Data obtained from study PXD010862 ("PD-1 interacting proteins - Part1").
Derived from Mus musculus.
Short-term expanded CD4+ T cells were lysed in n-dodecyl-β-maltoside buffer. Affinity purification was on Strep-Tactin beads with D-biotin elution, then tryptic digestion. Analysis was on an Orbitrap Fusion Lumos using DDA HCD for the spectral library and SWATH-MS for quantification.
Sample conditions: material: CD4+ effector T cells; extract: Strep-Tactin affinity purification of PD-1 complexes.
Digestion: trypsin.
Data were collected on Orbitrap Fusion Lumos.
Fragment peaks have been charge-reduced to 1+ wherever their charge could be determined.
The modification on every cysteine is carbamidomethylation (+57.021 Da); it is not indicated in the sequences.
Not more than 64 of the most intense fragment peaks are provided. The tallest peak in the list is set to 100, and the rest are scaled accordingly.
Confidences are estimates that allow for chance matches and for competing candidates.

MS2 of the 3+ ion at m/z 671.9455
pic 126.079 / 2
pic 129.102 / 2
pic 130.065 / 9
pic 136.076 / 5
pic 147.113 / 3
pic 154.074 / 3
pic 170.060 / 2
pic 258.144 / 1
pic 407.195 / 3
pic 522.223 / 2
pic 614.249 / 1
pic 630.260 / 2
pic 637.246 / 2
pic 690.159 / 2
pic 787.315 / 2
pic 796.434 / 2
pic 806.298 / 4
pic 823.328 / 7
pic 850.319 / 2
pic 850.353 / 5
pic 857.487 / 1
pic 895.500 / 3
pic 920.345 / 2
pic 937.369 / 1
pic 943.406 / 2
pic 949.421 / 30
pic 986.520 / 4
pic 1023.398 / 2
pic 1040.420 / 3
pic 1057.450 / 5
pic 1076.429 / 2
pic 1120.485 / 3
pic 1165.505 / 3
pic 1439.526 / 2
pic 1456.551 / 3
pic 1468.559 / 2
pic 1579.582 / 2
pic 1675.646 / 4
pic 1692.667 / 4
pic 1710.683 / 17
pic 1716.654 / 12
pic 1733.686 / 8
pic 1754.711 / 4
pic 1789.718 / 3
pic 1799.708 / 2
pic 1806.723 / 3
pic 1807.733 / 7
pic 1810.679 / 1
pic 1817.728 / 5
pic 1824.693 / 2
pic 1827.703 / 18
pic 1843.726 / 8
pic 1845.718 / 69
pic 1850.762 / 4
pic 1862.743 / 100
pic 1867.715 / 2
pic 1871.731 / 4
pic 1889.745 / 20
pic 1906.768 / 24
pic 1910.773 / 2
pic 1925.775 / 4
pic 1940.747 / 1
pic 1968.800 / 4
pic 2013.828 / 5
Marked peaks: 147.113 y1 +K, 407.195 y3 +ME, 522.223 y4 +D, 637.246 y5 +D, 823.328 y6 +W, 937.369 y7 +N, 1850.762 y15, 1867.715 b15, 129.102 y1-H2O, 258.144 y2-H2O, 806.298 y6-NH3, 920.345 y7-NH3, 2013.828 parent, 136.076 Imm-Y
Proposed peptides:
  YPIEHGIITNWDDMEK with an iron(III) ion in place of three protons (+52.911 Da); the site is not settled: 40%
  something else: 60%